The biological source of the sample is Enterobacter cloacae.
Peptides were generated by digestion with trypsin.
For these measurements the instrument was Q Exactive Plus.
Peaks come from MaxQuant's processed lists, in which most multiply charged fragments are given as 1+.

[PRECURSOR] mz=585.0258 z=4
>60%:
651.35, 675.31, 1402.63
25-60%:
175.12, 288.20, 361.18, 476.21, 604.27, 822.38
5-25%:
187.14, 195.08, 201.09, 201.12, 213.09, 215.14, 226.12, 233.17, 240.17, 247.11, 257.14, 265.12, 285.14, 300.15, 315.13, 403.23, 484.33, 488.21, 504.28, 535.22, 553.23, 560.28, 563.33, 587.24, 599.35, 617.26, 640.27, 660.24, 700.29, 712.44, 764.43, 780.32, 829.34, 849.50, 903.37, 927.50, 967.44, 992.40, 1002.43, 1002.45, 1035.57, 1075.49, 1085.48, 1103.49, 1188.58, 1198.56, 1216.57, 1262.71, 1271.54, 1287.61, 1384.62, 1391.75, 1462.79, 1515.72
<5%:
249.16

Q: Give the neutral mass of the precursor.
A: 2336.074 Da; that is (m/z − 1.00728) times 4.

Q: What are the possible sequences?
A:
1. HFDEMKDVTIADLFAQDADR: almost certain, 99%

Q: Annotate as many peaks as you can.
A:
m/z 175.12: y1+
m/z 187.14: internal TI-CO
m/z 201.12: internal VT
m/z 215.14: internal TI
m/z 257.14: a2+
m/z 285.14: b2+
m/z 300.15: internal IAD
m/z 315.13: internal AQD
m/z 361.18: y3+
m/z 476.21: y4+
m/z 587.24: y5-NH3+
m/z 604.27: y5+
m/z 660.24: b5+
m/z 675.31: y6+
m/z 822.38: y7+
m/z 903.37: b7+
m/z 1002.43: b8+
m/z 1075.49: a9+
m/z 1085.48: b9-H2O+
m/z 1103.49: b9+
m/z 1188.58: a10+
m/z 1198.56: b10-H2O+
m/z 1216.57: b10+
m/z 1287.61: b11+
m/z 1384.62: b12-H2O+
m/z 1402.63: b12+
m/z 1515.72: b13+